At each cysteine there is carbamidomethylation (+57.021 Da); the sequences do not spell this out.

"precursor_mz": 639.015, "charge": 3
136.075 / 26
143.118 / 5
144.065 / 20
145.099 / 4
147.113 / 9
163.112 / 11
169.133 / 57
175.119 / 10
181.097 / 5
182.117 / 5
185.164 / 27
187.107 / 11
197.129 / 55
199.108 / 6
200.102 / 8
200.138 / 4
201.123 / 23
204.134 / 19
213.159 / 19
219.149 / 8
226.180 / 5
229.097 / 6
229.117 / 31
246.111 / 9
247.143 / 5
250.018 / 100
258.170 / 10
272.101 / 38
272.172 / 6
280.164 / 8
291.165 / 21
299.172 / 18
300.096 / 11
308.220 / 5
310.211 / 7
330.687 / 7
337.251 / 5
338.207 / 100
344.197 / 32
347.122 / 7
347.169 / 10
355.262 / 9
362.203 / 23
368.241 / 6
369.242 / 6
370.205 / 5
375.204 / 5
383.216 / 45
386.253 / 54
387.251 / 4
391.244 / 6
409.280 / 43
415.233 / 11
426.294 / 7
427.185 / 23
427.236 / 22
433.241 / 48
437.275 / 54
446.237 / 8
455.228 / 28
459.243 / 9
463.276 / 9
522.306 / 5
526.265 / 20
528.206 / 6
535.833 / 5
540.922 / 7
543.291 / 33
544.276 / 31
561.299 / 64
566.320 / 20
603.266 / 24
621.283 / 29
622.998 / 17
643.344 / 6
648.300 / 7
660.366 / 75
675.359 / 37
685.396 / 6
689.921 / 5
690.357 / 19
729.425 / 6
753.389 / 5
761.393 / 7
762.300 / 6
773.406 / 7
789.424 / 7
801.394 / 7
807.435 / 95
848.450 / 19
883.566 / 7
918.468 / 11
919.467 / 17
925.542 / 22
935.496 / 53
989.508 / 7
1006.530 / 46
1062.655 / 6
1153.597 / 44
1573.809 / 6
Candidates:
- [Gln->pyro-Glu]-QILVEPVFAQFVQAASGK | confident
Theoretical neutral mass: 1914.0251 Da | Matched intensity: 58% | Backbone bonds with an ion: 14 of 17 | Order not fixed by the main ion series: Q1-L3, P6-V7
Annotation: y1 = 147.113 | y2 = 204.134 | y3 = 291.165 | y4 = 362.203 | y5 = 433.241 | y6 = 561.299 | y7 = 660.366 | y7(2+) = 330.687 | y8 = 807.435 | y9 = 935.496 | y10 = 1006.530 | y11 = 1153.597 | y13(2+) = 675.359 | y15(2+) = 789.424 | b3 = 338.207 | b4 = 437.275 | b5 = 566.320 | y2-NH3 = 187.107 | y4-H2O = 344.197 | y5-H2O = 415.233 | y6-H2O = 543.291 | y6-NH3 = 544.276 | y7-NH3 = 643.344 | y9-NH3 = 918.468 | y9-H2O(2+) = 459.243 | y10-NH3 = 989.508 | a2 = 197.129 | a3 = 310.211 | a4 = 409.280 | LV-CO internal = 185.164 | AQ internal = 200.102 | VE-CO internal = 201.123 | LV internal = 213.159 | VF-CO internal = 219.149 | VE internal = 229.117 | VF internal = 247.143 | VQA internal = 299.172 | FAQ internal = 347.169 | VQAA internal = 370.205 | QFV internal = 375.204 | VFAQ internal = 446.237 | PVFAQF internal = 690.357

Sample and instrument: Experimental condition: organism: Synechococcus; treatment: uninfected. Protease: trypsin. Mass spectrometer Q Exactive, fragmentation HCD.